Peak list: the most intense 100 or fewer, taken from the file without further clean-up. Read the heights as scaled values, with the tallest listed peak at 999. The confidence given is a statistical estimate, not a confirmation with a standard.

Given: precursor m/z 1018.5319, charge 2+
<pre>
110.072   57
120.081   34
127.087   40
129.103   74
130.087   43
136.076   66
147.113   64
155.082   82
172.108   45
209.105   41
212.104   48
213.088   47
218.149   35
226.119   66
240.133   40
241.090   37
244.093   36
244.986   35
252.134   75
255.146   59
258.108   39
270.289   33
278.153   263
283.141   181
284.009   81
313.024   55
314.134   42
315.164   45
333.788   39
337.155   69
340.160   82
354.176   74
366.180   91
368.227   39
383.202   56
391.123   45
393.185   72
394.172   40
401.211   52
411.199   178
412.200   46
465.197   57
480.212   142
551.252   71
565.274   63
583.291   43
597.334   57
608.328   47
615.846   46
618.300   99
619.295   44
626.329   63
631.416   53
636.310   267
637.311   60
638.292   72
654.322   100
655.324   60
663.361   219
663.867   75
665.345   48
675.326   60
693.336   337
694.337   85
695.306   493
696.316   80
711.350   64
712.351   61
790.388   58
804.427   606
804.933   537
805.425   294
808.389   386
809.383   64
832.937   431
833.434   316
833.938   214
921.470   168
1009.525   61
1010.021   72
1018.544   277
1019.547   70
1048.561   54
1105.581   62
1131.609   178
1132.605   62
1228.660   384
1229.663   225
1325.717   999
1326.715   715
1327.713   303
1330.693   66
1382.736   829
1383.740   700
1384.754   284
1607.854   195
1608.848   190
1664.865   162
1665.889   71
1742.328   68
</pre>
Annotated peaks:
147.11 y1
278.15 y2
393.19 y3
480.21 y4
551.25 y5
695.31 y7
921.47 y9
1131.61 y11
1325.72 y13
663.36 y13^2
1382.74 y14
1607.85 y17
804.43 y17^2
1664.87 y18
832.94 y18^2
583.29 b8
654.32 b9
711.35 b10
808.39 b11
1228.66 b15
129.10 y1-18
130.09 y1-17
241.09 b4-18
354.18 b5-18
411.20 b6-18
565.27 b8-18
636.31 b9-18
693.34 b10-18
790.39 b11-18
626.33 a9
1009.53 parent-18^2
127.09 int GP-28
155.08 int GP
212.10 int GPG
226.12 int PGA
252.13 int GPP
283.14 int GPGA
315.16 int GGSL
631.42 int PPPLLL
412.20 b6-18 M+1
637.31 b9-18 M+1
655.32 b9 M+1
663.87 y13^2 M+1
694.34 b10-18 M+1
696.32 y7 M+1
804.93 y17^2 M+1
833.43 y18^2 M+1
833.94 y18^2 M+2
1010.02 parent-18^2 M+1
1132.61 y11 M+1
1229.66 b15 M+1
1326.72 y13 M+1
1327.71 y13 M+2
1383.74 y14 M+1
1384.75 y14 M+2
1608.85 y17 M+1
Rank 1: GGGSLGPGAGPPPLLLGSASDMK
Confidence: confident, 99%
Modified residues: none | Molecular formula: C88H146N24O29S | Monoisotopic mass: 2035.0408 Da | Mass error: +4.1 ppm | Matched intensity: 80% | Protein: Protein FAM43A (FAM43A, Q8N2R8) | Neutral mass: 2035.049 Da

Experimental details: Material from Homo sapiens was analysed. Fragmented by HCD.